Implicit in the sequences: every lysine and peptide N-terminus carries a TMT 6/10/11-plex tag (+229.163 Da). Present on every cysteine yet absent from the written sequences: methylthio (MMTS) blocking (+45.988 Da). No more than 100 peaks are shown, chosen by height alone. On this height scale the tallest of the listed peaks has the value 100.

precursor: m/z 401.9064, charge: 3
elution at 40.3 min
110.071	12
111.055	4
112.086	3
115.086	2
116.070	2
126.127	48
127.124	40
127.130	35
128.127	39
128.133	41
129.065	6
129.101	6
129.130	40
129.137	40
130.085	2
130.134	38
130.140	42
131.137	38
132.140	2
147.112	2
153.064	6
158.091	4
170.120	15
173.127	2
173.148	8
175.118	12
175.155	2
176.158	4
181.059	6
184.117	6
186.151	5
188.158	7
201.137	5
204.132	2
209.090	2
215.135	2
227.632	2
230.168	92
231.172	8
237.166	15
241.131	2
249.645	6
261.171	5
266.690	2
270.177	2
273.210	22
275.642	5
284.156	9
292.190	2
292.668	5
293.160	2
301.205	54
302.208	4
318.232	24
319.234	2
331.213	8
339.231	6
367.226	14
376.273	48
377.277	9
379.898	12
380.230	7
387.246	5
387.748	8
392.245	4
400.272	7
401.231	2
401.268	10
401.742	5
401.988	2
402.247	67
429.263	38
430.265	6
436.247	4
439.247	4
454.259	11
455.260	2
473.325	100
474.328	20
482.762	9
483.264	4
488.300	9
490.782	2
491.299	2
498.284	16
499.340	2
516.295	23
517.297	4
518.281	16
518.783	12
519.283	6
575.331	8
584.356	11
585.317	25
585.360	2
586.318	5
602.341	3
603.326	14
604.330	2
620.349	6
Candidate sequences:
#1 AQSSQPK (prob. 0.99)
Formula: C46[13C]8H92N12[15N]2O16
Calculated mass: 1202.7025 Da
Matched intensity: 68%
Backbone bonds with an ion: 6 of 6
Residues the ladder does not order: none
Fragment assignments:
* 126.127 = tag reporter
* 127.124 = tag reporter
* 127.130 = tag reporter
* 128.127 = tag reporter
* 128.133 = tag reporter
* 129.130 = tag reporter
* 129.137 = tag reporter
* 130.134 = tag reporter
* 130.140 = tag reporter
* 131.137 = tag reporter
* 132.140 = tag reporter 13C
* 230.168 = whole tag
* 231.172 = whole tag 13C
* 237.166 = y2²⁺
* 273.210 = a1
* 301.205 = b1
* 302.208 = b1 13C
* 376.273 = y1
* 377.277 = y1 13C
* 429.263 = b2
* 430.265 = b2 13C
* 473.325 = y2
* 474.328 = y2 13C
* 488.300 = a3
* 498.284 = b3-H2O
* 516.295 = b3
* 517.297 = b3 13C
* 575.331 = a4
* 584.356 = y3-NH3
* 585.317 = b4-H2O
* 585.360 = y3-NH3 13C
* 586.318 = b4-H2O 13C
* 603.326 = b4
* 604.330 = b4 13C

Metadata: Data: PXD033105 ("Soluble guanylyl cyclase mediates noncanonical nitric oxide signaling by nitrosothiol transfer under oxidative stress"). Species listed for the study: Mus musculus and Rattus norvegicus. The protease here was trypsin. Mass spectrometer: Q Exactive HF.